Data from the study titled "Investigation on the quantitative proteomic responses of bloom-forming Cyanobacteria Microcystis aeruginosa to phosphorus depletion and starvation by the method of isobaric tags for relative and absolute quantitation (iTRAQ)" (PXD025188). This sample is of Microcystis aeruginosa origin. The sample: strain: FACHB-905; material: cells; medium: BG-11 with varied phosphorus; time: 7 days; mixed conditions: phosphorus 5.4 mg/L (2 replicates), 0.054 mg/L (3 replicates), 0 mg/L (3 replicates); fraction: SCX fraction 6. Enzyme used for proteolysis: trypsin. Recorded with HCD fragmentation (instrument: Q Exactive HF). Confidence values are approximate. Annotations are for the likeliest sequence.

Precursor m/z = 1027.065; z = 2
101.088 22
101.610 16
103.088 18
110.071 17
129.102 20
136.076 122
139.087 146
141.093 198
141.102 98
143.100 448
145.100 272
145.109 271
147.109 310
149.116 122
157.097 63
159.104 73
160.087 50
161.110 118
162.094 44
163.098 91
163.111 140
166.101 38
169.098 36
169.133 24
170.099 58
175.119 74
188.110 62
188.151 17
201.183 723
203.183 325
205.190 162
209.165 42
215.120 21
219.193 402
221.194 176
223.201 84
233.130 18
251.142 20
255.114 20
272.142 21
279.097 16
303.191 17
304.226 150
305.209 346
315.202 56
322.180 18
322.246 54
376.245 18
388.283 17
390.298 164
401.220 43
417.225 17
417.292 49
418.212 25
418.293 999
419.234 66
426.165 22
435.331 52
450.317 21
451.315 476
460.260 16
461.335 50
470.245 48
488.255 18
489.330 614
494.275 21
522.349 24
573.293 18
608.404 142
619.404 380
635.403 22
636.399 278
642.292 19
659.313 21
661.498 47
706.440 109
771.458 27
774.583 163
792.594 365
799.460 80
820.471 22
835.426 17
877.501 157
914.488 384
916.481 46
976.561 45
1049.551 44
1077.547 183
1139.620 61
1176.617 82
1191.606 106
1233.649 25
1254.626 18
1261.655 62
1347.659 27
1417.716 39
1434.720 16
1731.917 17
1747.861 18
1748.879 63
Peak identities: 451.315: y_1 +K[iTRAQ8plex], 522.349: y_2 +A, 619.404: y_3 +P, 706.440: y_4 +S, 820.471: y_5 +N, 877.501: y_6 +G, 976.561: y_7 +V, 1139.620: y_8 +Y, 1417.716: y_10 +YD, 418.293: b_1 +[iTRAQ8plex]-L, 489.330: b_2 +A, 636.399: b_3 +F, 799.460: b_4 +Y, 914.488: b_5 +D, 1077.547: b_6 +Y, 1176.617: b_7 +V, 1233.649: b_8 +G, 1347.659: b_9 +N, 1434.720: b_10 +S, 390.298: a_1, 461.335: a_2, 608.404: a_3, 1049.551: a_6, 426.165: internal FYD, 136.076: immonium Y, 305.209: whole tag
Proposed peptide: [iTRAQ8plex]-LAFYDYVGNSPAK[iTRAQ8plex], 0.99
Molecular formula: C82[13C]14H145N21[15N]2O26; Monoisotopic mass: 2052.1142 Da; Protein: Photosystem II CP47 reaction center protein (psbB, B0JLU7); Residues the ladder does not order: none